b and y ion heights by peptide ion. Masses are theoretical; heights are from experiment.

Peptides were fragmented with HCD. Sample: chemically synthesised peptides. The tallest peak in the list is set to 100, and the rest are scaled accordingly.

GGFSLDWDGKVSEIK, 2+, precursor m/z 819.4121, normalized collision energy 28
147.113 = 34 [y1]
260.197 = 61 [y2]
262.119 = 18 [b3]
349.151 = 38 [b4]
389.239 = 7 [y3]
462.235 = 14 [b5]
476.271 = 36 [y4]
531.285 = 3 [y9++]
575.340 = 23 [y5]
577.262 = 19 [b6]
588.798 = 17 [y10++]
645.340 = 29 [y11++]
688.856 = 61 [y12++]
689.817 = 6 [b13++]
703.435 = 5 [y6]
746.359 = 3 [b14++]
760.456 = 55 [y7]
762.391 = 23 [y13++]
763.341 = 13 [b7]
790.901 = 6 [y14++]
875.483 = 57 [y8]
878.368 = 14 [b8]
1061.563 = 74 [y9]
1063.484 = 8 [b10]
1162.553 = 18 [b11]
1176.589 = 100 [y10]
1249.585 = 2 [b12]
1289.674 = 26 [y11]
1376.706 = 13 [y12]
1378.627 = 26 [b13]
1491.711 = 10 [b14]

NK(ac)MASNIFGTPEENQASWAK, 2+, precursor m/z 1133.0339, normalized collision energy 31
147.113 = 3 [y1]
218.150 = 5 [y2]
285.156 = 100 [b2]
404.229 = 6 [y3]
416.196 = 49 [b3]
487.233 = 22 [b4]
491.261 = 15 [y4]
562.298 = 15 [y5]
688.308 = 5 [b6]
690.357 = 6 [y6]
801.392 = 19 [b7]
804.400 = 16 [y7]
931.423 = 4 [b17++]
933.442 = 12 [y8]
1159.538 = 88 [y10]
1260.585 = 12 [y11]
1317.607 = 44 [y12]
1464.675 = 44 [y13]
1577.759 = 12 [y14]
1691.802 = 6 [y15]

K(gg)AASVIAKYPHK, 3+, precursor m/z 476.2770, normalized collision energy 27
147.113 = 56 [y1]
284.172 = 18 [y2]
314.182 = 18 [b2]
336.695 = 9 [y5++]
372.214 = 25 [y6++]
381.224 = 40 [y3]
385.219 = 10 [b3]
428.756 = 19 [y7++]
442.272 = 8 [b8++]
472.251 = 19 [b4]
521.806 = 16 [y9++]
544.288 = 41 [y4]
557.324 = 77 [y10++]
571.320 = 94 [b5]
572.330 = 27 [b10++]
592.843 = 68 [y11++]
640.859 = 28 [b11++]
672.383 = 44 [y5]
684.404 = 32 [b6]
743.420 = 100 [y6]
755.441 = 14 [b7]
856.504 = 24 [y7]

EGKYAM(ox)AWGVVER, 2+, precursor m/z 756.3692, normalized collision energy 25
478.230 = 33 [b4]
559.320 = 67 [y5]
663.337 = 33 [y11++]
691.848 = 67 [y12++]
745.399 = 67 [y6]
816.436 = 67 [y7]
963.472 = 33 [y8]
1034.509 = 100 [y9]
1197.572 = 67 [y10]

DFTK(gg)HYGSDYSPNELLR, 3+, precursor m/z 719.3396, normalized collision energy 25
175.119 = 4 [y1]
263.103 = 11 [b2]
288.203 = 3 [y2]
364.150 = 3 [b3]
371.216 = 51 [y6++]
401.287 = 5 [y3]
414.732 = 13 [y7++]
482.220 = 1 [b7++]
496.264 = 1 [y8++]
525.736 = 4 [b8++]
530.330 = 5 [y4]
583.249 = 11 [b9++]
644.373 = 11 [y5]
664.781 = 10 [b10++]
707.336 = 6 [y12++]
708.297 = 21 [b11++]
741.425 = 100 [y6]
743.347 = 2 [b5]
756.823 = 1 [b12++]
775.865 = 9 [y13++]
828.457 = 41 [y7]
878.366 = 1 [b14++]
896.934 = 8 [y14++]
906.410 = 3 [b6]
947.458 = 22 [y15++]
963.432 = 3 [b7]
991.521 = 13 [y8]
1050.464 = 3 [b8]
1106.548 = 5 [y9]
1165.491 = 7 [b9]
1193.580 = 2 [y10]
1250.601 = 3 [y11]
1328.554 = 4 [b10]
1413.664 = 1 [y12]
1415.586 = 9 [b11]

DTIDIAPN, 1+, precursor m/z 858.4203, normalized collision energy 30
133.061 = 11 [y1]
217.082 = 18 [b2]
230.114 = 100 [y2]
301.151 = 40 [y3]
330.166 = 16 [b3]
445.193 = 80 [b4]
558.277 = 15 [b5]
629.314 = 14 [b6]

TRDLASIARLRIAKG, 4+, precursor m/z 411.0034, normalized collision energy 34
187.095 = 7 [b3++]
204.134 = 8 [y2]
243.637 = 1 [b4++]
258.156 = 7 [b2]
275.171 = 3 [y3]
333.226 = 1 [y9+++]
362.237 = 4 [y10+++]
373.183 = 99 [b3]
385.916 = 4 [y11+++]
388.255 = 3 [y4]
418.586 = 15 [b11+++]
442.793 = 15 [y8++]
456.281 = 9 [b12+++]
461.953 = 1 [y13+++]
479.960 = 15 [b13+++]
486.267 = 63 [b4]
499.335 = 22 [y9++]
513.986 = 3 [y14+++]
522.658 = 14 [b14+++]
542.851 = 100 [y10++]
544.357 = 2 [y5]
557.304 = 17 [b5]
578.370 = 49 [y11++]
634.912 = 3 [y12++]
644.336 = 12 [b6]
657.441 = 4 [y6]
683.917 = 2 [b12++]
692.425 = 2 [y13++]

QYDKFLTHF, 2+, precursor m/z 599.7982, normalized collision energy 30
166.086 = 51 [y1]
292.129 = 11 [b2]
303.145 = 100 [y2]
396.724 = 7 [y6++]
404.193 = 36 [y3]
407.156 = 7 [b3]
517.259 = 71 [b8++]
535.769 = 14 [y8++]
664.345 = 39 [y5]
792.440 = 23 [y6]
896.451 = 10 [b7]
907.467 = 42 [y7]
1033.510 = 7 [b8]
1070.531 = 10 [y8]

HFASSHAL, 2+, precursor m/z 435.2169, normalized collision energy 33
132.102 = 16 [y1]
203.139 = 14 [y2]
285.135 = 72 [b2]
334.151 = 100 [b6++]
340.198 = 18 [y3]
356.172 = 13 [b3]
369.670 = 12 [b7++]
443.204 = 13 [b4]
530.236 = 70 [b5]
585.299 = 28 [y6]
667.295 = 8 [b6]
732.367 = 25 [y7]

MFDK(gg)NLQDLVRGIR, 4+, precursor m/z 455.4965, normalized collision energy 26
175.119 = 3 [y1]
279.116 = 5 [b2]
357.243 = 11 [y6++]
414.756 = 35 [y7++]
475.948 = 5 [y11+++]
478.785 = 100 [y8++]
514.290 = 25 [y12+++]
535.327 = 27 [y9++]
563.313 = 57 [y13+++]
592.349 = 16 [y10++]
713.418 = 6 [y11++]
750.324 = 3 [b5]
770.931 = 3 [y12++]